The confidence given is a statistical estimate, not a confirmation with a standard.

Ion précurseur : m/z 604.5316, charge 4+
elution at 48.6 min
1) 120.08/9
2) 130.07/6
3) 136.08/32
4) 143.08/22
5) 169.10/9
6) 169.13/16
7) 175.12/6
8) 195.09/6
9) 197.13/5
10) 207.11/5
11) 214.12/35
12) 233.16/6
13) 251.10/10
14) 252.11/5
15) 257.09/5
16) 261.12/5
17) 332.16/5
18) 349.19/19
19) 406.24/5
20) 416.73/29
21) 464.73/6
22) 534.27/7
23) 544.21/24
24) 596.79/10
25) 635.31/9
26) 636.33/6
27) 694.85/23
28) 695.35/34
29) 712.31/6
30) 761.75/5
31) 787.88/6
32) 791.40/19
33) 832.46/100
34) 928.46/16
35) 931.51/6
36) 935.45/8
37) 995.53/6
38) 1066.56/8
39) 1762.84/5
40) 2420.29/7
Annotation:
y1 175.12
y4 534.27
y5 635.31
y7 791.40
y8 928.46
y8^2 464.73
y10^2 596.79
y12^2 694.85
y14^2 787.88
b2 195.09
b3 252.11
b5 544.21
b7 712.31
imm. F 120.08
imm. Y 136.08
y12^2 13C 695.35
Candidates, best first: {"GHGYEPAEGEPVTYHGVTPFDR": "almost certain"}
Mods: none
Formula: C108H151N29O35
Monoisotopic mass: 2414.0927 Da
Precursor mass error: +1.9 ppm
Matched intensity: 39%
Cleavages seen: 12 of 21
Source protein: 1-deoxy-D-xylulose-5-phosphate synthase (dxs, A0A2K8UIJ8)
Neutral mass: 2414.097 Da
Residues the ladder does not order: G1-H2, Y4-E5, P6-A7, G9-E10, P11-V12, T13-Y14, G16-V17, P19-D21

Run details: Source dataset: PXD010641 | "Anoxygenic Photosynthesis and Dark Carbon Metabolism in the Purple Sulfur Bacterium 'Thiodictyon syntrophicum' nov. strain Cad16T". Sampled organism(s): Candidatus Thiodictyon syntrophicum str. Cad16. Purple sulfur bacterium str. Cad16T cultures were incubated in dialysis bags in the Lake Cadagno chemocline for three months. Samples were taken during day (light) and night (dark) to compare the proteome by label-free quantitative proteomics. Cell pellets lysed in sodium deoxycholate, sonicated, digested with iST kit; nanoLC C18 column, Q Exactive DDA, label-free quantification with MaxQuant. Experimental condition: strain: Cad16T; genome: GCA_002813775.1; material: cells from in situ dialysis bag culture; medium: autotrophic Pfennig's medium II; setting: Lake Cadagno chemocline, in situ. Protease for the digest: trypsin. Note that the data were acquired on Q Exactive with HCD fragmentation.